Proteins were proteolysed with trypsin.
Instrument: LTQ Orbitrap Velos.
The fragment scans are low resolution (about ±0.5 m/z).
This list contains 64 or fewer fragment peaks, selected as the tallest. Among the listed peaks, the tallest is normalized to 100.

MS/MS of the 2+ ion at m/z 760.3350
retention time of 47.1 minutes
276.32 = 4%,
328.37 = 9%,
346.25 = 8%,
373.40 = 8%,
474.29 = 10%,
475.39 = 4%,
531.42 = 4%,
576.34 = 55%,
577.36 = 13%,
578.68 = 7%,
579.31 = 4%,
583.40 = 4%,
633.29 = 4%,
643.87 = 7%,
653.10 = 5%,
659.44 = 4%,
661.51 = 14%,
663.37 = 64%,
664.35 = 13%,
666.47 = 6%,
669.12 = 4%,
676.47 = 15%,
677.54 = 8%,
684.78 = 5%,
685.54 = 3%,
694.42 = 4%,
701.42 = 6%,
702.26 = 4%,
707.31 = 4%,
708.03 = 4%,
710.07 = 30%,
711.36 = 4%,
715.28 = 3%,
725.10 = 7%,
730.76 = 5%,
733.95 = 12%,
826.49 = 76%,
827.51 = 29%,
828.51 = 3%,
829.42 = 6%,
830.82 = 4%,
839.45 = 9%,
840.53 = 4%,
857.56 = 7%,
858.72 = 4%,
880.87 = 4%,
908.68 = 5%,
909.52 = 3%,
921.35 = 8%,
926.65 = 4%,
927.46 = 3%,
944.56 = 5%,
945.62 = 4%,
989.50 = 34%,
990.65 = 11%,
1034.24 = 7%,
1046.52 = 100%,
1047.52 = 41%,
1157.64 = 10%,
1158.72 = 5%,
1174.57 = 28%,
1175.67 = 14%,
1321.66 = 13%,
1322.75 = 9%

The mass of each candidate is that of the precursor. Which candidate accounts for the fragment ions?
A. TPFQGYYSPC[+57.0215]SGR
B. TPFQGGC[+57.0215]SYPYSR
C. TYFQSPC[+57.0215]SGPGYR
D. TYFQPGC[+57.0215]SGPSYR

A: TPFQGYYSPC[+57.0215]SGR.

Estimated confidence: high
Labelled peaks:
328.37: b3-H2O
346.25: b3
474.29: b4
475.39: b4 iso1
531.42: b5
576.34: y5
577.36: y5 iso1
661.51: y11²⁺
663.37: y6
664.35: y6 iso1
666.47: a6
676.47: b6-H2O
677.54: b6-H2O iso1
694.42: b6
710.07: y12²⁺
826.49: y7
827.51: y7 iso1
829.42: a7
839.45: b7-H2O
857.56: b7
858.72: b7 iso1
944.56: b8
945.62: b8 iso1
989.50: y8
990.65: y8 iso1
1046.52: y9
1047.52: y9 iso1
1157.64: y10-NH3
1158.72: y10-NH3 iso1
1174.57: y10
1175.67: y10 iso1
1321.66: y11
1322.75: y11 iso1